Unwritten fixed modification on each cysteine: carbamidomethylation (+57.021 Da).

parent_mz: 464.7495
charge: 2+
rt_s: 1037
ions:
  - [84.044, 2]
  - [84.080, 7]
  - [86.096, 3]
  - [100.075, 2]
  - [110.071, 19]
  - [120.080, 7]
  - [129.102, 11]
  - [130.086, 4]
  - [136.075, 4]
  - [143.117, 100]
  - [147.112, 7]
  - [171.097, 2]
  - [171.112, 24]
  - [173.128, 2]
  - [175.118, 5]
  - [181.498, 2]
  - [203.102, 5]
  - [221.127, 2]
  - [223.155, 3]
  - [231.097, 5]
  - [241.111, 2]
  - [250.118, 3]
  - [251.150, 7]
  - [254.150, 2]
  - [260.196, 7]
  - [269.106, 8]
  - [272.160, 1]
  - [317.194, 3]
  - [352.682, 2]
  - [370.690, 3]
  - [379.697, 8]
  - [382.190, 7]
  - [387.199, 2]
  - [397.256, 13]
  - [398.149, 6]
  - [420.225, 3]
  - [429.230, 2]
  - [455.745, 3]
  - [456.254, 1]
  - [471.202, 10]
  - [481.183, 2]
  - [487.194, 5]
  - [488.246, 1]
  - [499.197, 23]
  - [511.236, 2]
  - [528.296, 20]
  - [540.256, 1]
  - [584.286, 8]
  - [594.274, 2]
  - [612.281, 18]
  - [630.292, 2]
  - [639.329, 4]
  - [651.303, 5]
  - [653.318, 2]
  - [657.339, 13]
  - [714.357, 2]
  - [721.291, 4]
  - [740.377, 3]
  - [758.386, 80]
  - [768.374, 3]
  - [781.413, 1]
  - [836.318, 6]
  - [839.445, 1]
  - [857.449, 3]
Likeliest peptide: AVTEMHLK
Reliability: 0.99
PTMs: none
Chemical formula: C40H69N11O12S
Bonds covered: 7 of 7
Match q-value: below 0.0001
Protein: Polyadenylate-binding protein (TGME49_224850, S8GEW7)
Protein positions: 444-451
Precursor neutral mass: 927.484 Da
Labelled peaks: 147.112 y1; 260.196 y2; 397.256 y3; 528.296 y4; 657.339 y5; 758.386 y6; 379.697 y6 2+; 857.449 y7; 429.230 y7 2+; 171.112 b2; 272.160 b3; 129.102 y1-H2O; 130.086 y1-NH3; 639.329 y5-H2O; 740.377 y6-H2O; 370.690 y6-H2O 2+; 839.445 y7-H2O; 420.225 y7-H2O 2+; 254.150 b3-H2O; 143.117 a2; 455.745 prec-H2O 2+; 203.102 internal-TE-CO; 223.155 internal-HL-CO; 231.097 internal-TE; 241.111 internal-MH-CO; 251.150 internal-HL; 269.106 internal-MH; 382.190 internal-MHL; 398.149 internal-EMH; 499.197 internal-TEMH; 511.236 internal-EMHL; 84.044 imm(E-H2O); 84.080 imm(K-NH3); 86.096 imm(L/I); 110.071 imm(H)

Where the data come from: Organism(s): Toxoplasma gondii ME49. Experimental condition: strain: ME49; extract: in-gel tryptic digest. Protease used: trypsin. MS/MS acquired on Orbitrap Eclipse.